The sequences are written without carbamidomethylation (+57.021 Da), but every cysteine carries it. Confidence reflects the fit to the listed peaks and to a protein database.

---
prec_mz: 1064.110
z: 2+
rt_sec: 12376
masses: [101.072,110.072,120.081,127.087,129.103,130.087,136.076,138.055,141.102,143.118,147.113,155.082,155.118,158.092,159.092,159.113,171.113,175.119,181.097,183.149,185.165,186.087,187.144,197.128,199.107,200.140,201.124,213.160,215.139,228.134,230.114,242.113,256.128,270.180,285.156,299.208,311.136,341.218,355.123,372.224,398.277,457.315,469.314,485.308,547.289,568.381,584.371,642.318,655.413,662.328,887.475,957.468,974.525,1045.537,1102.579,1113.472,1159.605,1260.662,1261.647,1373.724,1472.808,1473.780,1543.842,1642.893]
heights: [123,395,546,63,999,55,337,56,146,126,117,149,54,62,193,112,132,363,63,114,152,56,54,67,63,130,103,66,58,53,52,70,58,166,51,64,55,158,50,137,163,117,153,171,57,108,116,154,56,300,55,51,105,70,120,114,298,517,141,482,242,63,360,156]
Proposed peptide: SVKGLVAVITGGASGLGLATAER
How sure: near certain
Molecular formula: C92H163N27O30; Theoretical neutral mass: 2126.2059 Da; Backbone bonds with an ion: 11 of 22
Marked peaks: 1260.662: y14+, 1373.724: y15+, 175.119: y1+, 1543.842: y17+, 1159.605: y13+, 1472.808: y16+, 485.308: b5+, 270.180: GLV internal, 398.277: VKGL internal, 341.218: GLVA internal, 1642.893: y18+, 372.224: b4+, 1102.579: y12+, 457.315: a5+, 584.371: b6+, 159.113: a2+, 974.525: y10+, 299.208: KGL internal, 158.092: y1-NH3+, 547.289: y5+, 655.413: b7+, 186.087: GGA internal, 228.134: GLG internal

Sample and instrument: Sampled organism(s): Homo sapiens. Sample details: material: peripheral blood mononuclear cells; treatment: inflammatory stimulation; extract: cytoplasmic protein fraction; method: Q Exactive, shotgun LC-MS/MS. The digesting enzyme was trypsin. Fragmentation was carried out by HCD.